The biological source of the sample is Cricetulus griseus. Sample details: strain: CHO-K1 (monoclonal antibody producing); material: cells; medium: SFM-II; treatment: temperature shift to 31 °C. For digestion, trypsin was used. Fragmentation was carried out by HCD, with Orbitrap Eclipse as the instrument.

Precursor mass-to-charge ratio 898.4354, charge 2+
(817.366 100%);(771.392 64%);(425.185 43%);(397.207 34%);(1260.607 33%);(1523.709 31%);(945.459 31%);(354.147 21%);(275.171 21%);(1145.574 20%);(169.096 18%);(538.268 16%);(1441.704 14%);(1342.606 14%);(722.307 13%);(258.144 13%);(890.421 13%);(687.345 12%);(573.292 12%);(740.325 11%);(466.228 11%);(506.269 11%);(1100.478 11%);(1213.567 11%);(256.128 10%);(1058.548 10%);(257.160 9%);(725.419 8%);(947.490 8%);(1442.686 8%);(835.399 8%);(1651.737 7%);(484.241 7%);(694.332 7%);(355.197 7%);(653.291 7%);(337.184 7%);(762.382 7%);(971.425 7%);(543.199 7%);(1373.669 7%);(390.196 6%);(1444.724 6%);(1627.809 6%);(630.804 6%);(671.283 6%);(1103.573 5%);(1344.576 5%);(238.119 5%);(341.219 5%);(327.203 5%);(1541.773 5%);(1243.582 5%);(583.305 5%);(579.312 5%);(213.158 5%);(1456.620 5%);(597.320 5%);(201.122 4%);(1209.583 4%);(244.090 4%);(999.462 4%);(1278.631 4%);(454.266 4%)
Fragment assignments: y4 506.269, y6 694.332, y8 971.425, y9 1100.478, y10 1213.567, y11 1342.606, b2 169.096, b3 256.128, b4 355.197, b5 454.266, b6 583.305, y13-NH3 1523.709, b3-H2O 238.119, b4-H2O 337.184, a4 327.203, internal ASV 258.144
Possible sequences:
- PASVVELENYGMPFSR - 99%
Mods: none | Chemical formula: C80H122N20O25S | Calculated monoisotopic mass: 1794.8611 Da | Bonds covered: 9 of 15 | Neutral mass: 1794.856 Da | Specificity: one end was not made by the enzyme | Residues the ladder does not order: P1-A2, N9-Y10, G11-M12, P13-R16